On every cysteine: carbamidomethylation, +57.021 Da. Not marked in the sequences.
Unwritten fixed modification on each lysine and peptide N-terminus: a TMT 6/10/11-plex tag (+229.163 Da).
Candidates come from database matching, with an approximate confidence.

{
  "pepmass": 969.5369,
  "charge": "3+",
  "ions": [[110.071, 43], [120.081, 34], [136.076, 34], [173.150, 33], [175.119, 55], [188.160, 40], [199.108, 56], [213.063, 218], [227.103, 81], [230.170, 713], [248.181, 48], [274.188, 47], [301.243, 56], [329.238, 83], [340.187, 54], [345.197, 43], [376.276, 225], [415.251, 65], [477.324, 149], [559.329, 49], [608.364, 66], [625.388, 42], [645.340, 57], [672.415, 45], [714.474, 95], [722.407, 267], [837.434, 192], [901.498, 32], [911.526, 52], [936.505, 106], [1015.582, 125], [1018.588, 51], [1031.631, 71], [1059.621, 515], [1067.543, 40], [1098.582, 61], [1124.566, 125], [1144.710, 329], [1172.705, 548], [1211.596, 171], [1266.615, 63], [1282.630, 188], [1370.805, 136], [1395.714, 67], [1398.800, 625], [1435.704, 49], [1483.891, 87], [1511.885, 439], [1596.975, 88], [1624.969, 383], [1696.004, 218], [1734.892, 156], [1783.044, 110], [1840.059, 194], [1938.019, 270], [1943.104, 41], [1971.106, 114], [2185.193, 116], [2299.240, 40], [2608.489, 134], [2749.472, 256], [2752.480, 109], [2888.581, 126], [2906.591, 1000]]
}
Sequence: GQTEGKIPELLASGMVDNMTK
Match confidence: 99%
Other possibilities: none
Precursor mass error: +0.9 ppm
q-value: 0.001
Observed mass: 2905.589 Da
Order taken from the database: G1-Q2, T3-E4, G5-K6, P8-E9
Ions assigned: 376.276 (y1); 477.324 (y2); 608.364 (y3); 722.407 (y4); 837.434 (y5); 936.505 (y6); 1067.543 (y7); 1124.566 (y8); 1211.596 (y9); 1282.630 (y10); 1395.714 (y11); 1734.892 (y14); 415.251 (b2); 645.340 (b4); 1059.621 (b6); 1172.705 (b7); 1398.800 (b9); 1511.885 (b10); 1624.969 (b11); 1696.004 (b12); 1783.044 (b13); 1840.059 (b14); 1971.106 (b15); 2185.193 (b17); 2299.240 (b18); 911.526 (b14-H2O^2); 1031.631 (a6); 1144.710 (a7); 1370.805 (a9); 1483.891 (a10); 1596.975 (a11); 1943.104 (a15); 2906.591 (precursor); 199.108 (internal PE-CO); 227.103 (internal PE); 340.187 (internal IPE); 230.170 (whole tag)

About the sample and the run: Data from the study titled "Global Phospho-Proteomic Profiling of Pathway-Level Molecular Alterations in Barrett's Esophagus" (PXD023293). This sample is of Homo sapiens origin. Proteins were proteolysed with trypsin. Instrument used: Q Exactive HF-X. The software merged each recognised isotope cluster into one peak at charge 1.